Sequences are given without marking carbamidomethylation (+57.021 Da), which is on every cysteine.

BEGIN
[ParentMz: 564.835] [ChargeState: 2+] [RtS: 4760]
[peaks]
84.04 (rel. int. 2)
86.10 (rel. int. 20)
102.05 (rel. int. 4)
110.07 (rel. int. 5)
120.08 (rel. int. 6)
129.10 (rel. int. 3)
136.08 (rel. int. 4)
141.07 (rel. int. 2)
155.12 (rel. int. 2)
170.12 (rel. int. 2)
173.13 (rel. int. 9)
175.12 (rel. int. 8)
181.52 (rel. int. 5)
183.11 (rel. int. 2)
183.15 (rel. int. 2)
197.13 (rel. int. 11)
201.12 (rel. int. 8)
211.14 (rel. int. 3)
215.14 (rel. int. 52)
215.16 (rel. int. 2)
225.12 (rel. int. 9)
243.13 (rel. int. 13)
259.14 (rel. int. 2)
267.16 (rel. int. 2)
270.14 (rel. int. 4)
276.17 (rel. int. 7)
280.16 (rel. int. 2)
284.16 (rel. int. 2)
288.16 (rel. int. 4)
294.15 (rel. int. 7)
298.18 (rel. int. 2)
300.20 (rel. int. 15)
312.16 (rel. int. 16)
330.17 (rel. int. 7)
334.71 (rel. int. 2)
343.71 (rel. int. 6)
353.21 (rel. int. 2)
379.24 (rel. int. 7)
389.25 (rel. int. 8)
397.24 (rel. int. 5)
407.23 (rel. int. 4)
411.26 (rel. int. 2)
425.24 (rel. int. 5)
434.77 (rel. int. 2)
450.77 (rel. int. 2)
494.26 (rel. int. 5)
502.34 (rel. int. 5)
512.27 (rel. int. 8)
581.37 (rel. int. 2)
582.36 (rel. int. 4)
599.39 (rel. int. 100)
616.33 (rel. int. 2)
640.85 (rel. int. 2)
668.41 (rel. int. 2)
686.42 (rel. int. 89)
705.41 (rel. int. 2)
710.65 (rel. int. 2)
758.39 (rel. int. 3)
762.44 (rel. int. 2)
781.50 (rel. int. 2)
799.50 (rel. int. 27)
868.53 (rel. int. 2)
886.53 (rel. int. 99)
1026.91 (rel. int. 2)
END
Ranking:
1. ELSLSPLLTR | 0.99
Modified residues: none
Elemental formula: C50H89N13O16
Matched intensity: 85%
Cleavages seen: 8 of 9
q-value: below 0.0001
Protein's organism: Toxoplasma gondii
Neutral mass: 1127.655 Da
Assigned peaks:
m/z 175.12: y1
m/z 276.17: y2
m/z 389.25: y3
m/z 502.34: y4
m/z 599.39: y5
m/z 300.20: y5^2
m/z 686.42: y6
m/z 343.71: y6^2
m/z 799.50: y7
m/z 886.53: y8
m/z 243.13: b2
m/z 330.17: b3
m/z 259.14: y2-NH3
m/z 582.36: y5-NH3
m/z 668.41: y6-H2O
m/z 334.71: y6-H2O^2
m/z 781.50: y7-H2O
m/z 868.53: y8-H2O
m/z 434.77: y8-H2O^2
m/z 225.12: b2-H2O
m/z 312.16: b3-H2O
m/z 425.24: b4-H2O
m/z 512.27: b5-H2O
m/z 102.05: a1
m/z 215.14: a2
m/z 173.13: internal LS-CO
m/z 183.11: internal LS-H2O
m/z 183.15: internal PL-CO
m/z 201.12: internal LS
m/z 211.14: internal PL
m/z 270.14: internal SLS-H2O
m/z 280.16: internal LSP-H2O
m/z 288.16: internal SLS
m/z 298.18: internal LSP
m/z 411.26: internal LSPL
m/z 84.04: imm. E-H2O
m/z 86.10: imm. L/I

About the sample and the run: Organism of origin: Toxoplasma gondii ME49. Sample details: strain: ME49; extract: in-gel tryptic digest. The peptides come from proteins digested with trypsin. The instrument used was Orbitrap Eclipse.